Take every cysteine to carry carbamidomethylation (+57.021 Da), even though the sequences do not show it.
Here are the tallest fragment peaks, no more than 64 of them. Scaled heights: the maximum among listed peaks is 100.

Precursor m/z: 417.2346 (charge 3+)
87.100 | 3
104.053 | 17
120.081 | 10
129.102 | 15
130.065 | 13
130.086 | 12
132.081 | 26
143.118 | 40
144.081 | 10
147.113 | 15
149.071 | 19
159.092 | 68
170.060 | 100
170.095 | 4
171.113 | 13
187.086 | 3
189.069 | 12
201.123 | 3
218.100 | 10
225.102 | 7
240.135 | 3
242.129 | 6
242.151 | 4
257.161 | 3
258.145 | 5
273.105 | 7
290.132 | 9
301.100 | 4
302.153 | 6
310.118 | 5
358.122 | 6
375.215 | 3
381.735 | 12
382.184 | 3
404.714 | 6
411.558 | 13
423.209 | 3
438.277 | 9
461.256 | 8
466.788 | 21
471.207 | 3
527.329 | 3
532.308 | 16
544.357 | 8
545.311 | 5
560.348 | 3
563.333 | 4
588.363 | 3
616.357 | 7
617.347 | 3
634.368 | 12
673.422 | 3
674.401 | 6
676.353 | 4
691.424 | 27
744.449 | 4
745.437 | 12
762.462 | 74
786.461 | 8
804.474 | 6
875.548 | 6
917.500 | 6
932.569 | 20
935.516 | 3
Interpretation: WMGIAFRIQK (prob. 99%)
Mods: none; Monoisotopic mass: 1248.6801 Da; Precursor mass error: +1.5 ppm; Share of listed intensity explained: 59%; Observed mass: 1248.682 Da; Order taken from the database: R7-Q9
Peak identities:
* 104.05 = Imm-M
* 120.08 = Imm-F
* 129.10 = y1-H2O
* 130.09 = y1-NH3
* 143.12 = int GI-CO
* 147.11 = y1
* 159.09 = Imm-W
* 171.11 = int GI
* 189.07 = int MG
* 242.15 = int IQ
* 257.16 = y2-H2O
* 258.15 = y2-NH3
* 290.13 = a2
* 302.15 = int MGI
* 375.22 = int AFR
* 381.74 = y6++
* 411.56 = prec-NH3+++
* 423.21 = b7-NH3++
* 438.28 = y7++
* 466.79 = y8++
* 527.33 = y4-NH3
* 532.31 = y9++
* 544.36 = y4
* 674.40 = y5-NH3
* 691.42 = y5
* 745.44 = y6-NH3
* 762.46 = y6
* 875.55 = y7
* 932.57 = y8

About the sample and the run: Species: Homo sapiens. Experimental condition: strain: U2OS; treatment: hydroxyurea; time: 24 h; extract: His10-SUMO-2 conjugate purification (denaturing). Peptides were produced with trypsin as the protease. Fragmentation type: HCD.